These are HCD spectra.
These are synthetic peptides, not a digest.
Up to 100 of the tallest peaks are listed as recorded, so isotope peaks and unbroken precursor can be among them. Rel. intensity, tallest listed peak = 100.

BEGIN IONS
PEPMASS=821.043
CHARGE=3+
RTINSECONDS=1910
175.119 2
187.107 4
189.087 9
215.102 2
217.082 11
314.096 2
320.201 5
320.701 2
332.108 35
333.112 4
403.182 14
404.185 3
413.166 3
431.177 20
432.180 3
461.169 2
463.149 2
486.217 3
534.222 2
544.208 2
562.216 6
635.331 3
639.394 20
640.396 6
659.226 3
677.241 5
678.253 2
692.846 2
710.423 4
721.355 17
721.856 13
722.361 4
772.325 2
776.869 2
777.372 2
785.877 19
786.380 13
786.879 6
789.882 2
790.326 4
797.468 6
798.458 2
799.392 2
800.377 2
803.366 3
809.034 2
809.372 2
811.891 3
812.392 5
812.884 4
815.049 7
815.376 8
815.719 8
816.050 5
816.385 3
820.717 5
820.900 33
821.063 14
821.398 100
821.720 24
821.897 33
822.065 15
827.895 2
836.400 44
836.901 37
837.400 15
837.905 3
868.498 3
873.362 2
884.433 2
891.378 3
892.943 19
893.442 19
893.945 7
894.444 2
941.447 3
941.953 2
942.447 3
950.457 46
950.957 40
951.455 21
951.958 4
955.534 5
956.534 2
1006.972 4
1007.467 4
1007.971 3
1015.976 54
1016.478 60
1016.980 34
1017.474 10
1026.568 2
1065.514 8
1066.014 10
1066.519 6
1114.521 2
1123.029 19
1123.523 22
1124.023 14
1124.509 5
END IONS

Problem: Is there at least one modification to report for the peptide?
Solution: Nope.

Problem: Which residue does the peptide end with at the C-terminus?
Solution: The residue is arginine (R).

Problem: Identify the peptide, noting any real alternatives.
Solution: SEDVMDLTEGDNEASASAPPAAKR 99%

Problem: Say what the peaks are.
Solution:
m/z 175.119: y1
m/z 187.107: internal DV-28
m/z 189.087: a2
m/z 215.102: internal DV
m/z 217.082: b2
m/z 314.096: b3-18
m/z 320.201: y6^2
m/z 320.701: y6^2 M+1
m/z 332.108: b3
m/z 333.112: b3 M+1
m/z 403.182: a4
m/z 404.185: a4 M+1
m/z 413.166: b4-18
m/z 431.177: b4
m/z 432.180: b4 M+1
m/z 461.169: internal DVMD
m/z 534.222: a5
m/z 544.208: b5-18
m/z 562.216: b5
m/z 635.331: y13^2
m/z 639.394: y6
m/z 640.396: y6 M+1
m/z 659.226: b6-18
m/z 677.241: b6
m/z 692.846: y14^2
m/z 710.423: y7
m/z 721.355: y15^2
m/z 721.856: y15^2 M+1
m/z 722.361: y15^2 M+2
m/z 772.325: b7-18
m/z 776.869: y16-18^2
m/z 777.372: y16-17^2
m/z 785.877: y16^2
m/z 786.380: y16^2 M+1
m/z 786.879: y16^2 M+2
m/z 790.326: b7
m/z 797.468: y8
m/z 815.049: precursor-18^3
m/z 815.376: precursor-18^3 M+1
m/z 827.895: y17-17^2
m/z 836.400: y17^2
m/z 836.901: y17^2 M+1
m/z 837.400: y17^2 M+2
m/z 837.905: y17^2 M+3
m/z 868.498: y9
m/z 873.362: b8-18
m/z 884.433: y18-17^2
m/z 891.378: b8
m/z 892.943: y18^2
m/z 893.442: y18^2 M+1
m/z 893.945: y18^2 M+2
m/z 894.444: y18^2 M+3
m/z 941.447: y19-18^2
m/z 941.953: y19-18^2 M+1
m/z 942.447: y19-18^2 M+2
m/z 950.457: y19^2
m/z 950.957: y19^2 M+1
m/z 951.455: y19^2 M+2
m/z 951.958: y19^2 M+3
m/z 955.534: y10
m/z 956.534: y10 M+1
m/z 1006.972: y20-18^2
m/z 1007.467: y20-18^2 M+1
m/z 1007.971: y20-18^2 M+2
m/z 1015.976: y20^2
m/z 1016.478: y20^2 M+1
m/z 1016.980: y20^2 M+2
m/z 1017.474: y20^2 M+3
m/z 1026.568: y11
m/z 1065.514: y21^2
m/z 1066.014: y21^2 M+1
m/z 1066.519: y21^2 M+2
m/z 1114.521: y22-17^2
m/z 1123.029: y22^2
m/z 1123.523: y22^2 M+1
m/z 1124.023: y22^2 M+2

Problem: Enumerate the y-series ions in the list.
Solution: y1, y6, y7, y8, y9, y10, y11, y13, y14, y15, y16, y17, y18, y19, y20, y21 and y22.

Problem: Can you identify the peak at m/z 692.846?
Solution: Peak at m/z 692.846, assigned y14^2: the last 14 residues (DNEASASAPPAAKR), charge 2+.

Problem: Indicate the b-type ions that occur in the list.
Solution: b2, b3, b4, b5, b6, b7 and b8.